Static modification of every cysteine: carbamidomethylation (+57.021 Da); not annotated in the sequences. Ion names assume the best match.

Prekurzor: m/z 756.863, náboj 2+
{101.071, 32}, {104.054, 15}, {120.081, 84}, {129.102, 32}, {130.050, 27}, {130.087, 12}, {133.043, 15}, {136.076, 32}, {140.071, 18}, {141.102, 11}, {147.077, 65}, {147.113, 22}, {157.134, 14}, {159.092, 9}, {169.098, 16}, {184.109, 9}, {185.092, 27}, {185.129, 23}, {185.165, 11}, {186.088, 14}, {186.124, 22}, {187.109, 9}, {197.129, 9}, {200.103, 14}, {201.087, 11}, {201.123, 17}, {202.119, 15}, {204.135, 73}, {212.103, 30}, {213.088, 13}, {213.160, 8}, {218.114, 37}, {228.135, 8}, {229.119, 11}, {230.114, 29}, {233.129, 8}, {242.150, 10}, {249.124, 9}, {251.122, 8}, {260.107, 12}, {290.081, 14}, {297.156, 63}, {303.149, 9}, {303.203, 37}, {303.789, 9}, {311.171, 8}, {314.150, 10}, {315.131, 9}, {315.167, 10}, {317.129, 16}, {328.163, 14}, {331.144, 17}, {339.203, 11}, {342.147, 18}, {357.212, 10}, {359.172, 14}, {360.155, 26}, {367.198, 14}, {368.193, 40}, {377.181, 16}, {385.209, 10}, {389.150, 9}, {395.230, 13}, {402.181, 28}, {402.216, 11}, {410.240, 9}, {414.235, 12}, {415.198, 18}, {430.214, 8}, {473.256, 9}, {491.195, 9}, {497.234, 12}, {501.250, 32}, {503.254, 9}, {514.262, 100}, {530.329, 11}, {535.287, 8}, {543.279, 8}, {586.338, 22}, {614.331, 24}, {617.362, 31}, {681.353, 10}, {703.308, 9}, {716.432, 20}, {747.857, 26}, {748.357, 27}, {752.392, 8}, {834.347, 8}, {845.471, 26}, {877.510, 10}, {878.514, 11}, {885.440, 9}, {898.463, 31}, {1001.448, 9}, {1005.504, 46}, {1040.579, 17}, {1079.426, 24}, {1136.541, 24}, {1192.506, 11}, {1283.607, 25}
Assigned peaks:
  101.071 a1
  104.054 imm(M)
  120.081 imm(F)
  129.102 y1-H2O
  130.087 y1-NH3
  133.043 imm(C(cam))
  147.113 y1
  186.124 y2-H2O
  187.109 y2-NH3
  202.119 a2
  204.135 y2
  212.103 b2-H2O
  213.088 b2-NH3
  230.114 b2
  297.156 int. SNI-H2O
  303.203 y3
  315.167 int. SNI
  359.172 b3-H2O
  360.155 b3-NH3
  377.181 b3
  389.150 int. CEV
  414.235 y8-H2O²⁺
  491.195 b4-NH3
  503.254 y9²⁺
  530.329 y5
  617.362 y6
  716.432 y7
  747.857 precursor-H2O²⁺
  748.357 precursor-NH3²⁺
  845.471 y8
  1005.504 y9
  1079.426 b9-H2O
  1136.541 y10
  1192.506 b10-H2O
  1283.607 y11
Leading candidate: QTFMCEVSNIVGK
Posterior probability: 99%
Lower-ranked matches: n/a
Mods: only the fixed ones | Molecular formula: C64H105N17O21S2 | Calculated monoisotopic mass: 1511.7112 Da | Share of listed intensity explained: 45% | Backbone bonds with an ion: 10 of 12 | Source protein: Hemicentin-1-like (LOC116304112, A0A6P8IRY4)

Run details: Material from Actinia fragacea was analysed. Recorded for this sample: extract: SDT buffer protein extract, trypsin digest. Protease: trypsin. Instrument: Q Exactive HF, HCD.